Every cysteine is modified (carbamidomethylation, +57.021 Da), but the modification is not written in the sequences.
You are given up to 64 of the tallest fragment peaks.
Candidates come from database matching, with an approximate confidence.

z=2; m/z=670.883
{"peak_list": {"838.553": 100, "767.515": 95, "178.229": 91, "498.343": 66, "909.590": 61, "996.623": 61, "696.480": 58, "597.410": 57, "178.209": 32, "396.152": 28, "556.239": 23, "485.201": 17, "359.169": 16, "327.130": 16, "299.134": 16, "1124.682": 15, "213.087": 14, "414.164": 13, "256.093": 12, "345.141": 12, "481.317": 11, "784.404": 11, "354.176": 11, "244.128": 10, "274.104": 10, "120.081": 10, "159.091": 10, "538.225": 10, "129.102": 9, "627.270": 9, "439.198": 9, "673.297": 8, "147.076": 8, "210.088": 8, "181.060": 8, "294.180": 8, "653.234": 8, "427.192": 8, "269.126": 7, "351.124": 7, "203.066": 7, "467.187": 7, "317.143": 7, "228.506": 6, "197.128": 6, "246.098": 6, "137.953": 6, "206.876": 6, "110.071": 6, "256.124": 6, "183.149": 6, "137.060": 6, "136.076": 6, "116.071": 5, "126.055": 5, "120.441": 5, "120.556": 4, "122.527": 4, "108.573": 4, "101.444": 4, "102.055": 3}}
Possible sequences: {"ESGASAAAVVPRLL": 0.99}
Chemical formula: C58H101N17O19
Calculated mass: 1339.7460 Da
Matched intensity: 59%
Bond coverage: 9 of 13
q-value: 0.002
Measured neutral mass: 1339.751 Da
Assignments: {"102.055": "a1", "197.128": "int. VP", "256.093": "b3-H2O", "274.104": "b3", "317.143": "a4", "327.130": "b4-H2O", "345.141": "b4", "414.164": "b5-H2O", "481.317": "y4-NH3", "485.201": "b6-H2O", "498.343": "y4", "556.239": "b7-H2O", "597.410": "y5", "627.270": "b8-H2O", "696.480": "y6", "767.515": "y7", "838.553": "y8", "909.590": "y9", "996.623": "y10", "1124.682": "y12"}

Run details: Species listed for the study: Hordeum vulgare subsp. vulgare and Komagataella phaffii. Barley, malt, wort and beer extracts buffer-exchanged (10 kDa), incubated with r-HvEPB or water (42 °C, 24 h), heat-inactivated; <10 kDa peptidome permeate collected, dried; LC-MS/MS on Orbitrap Fusion Lumos. Digestion: none; peptides measured without protease treatment. Instrument: Orbitrap Fusion Lumos; fragmentation: HCD.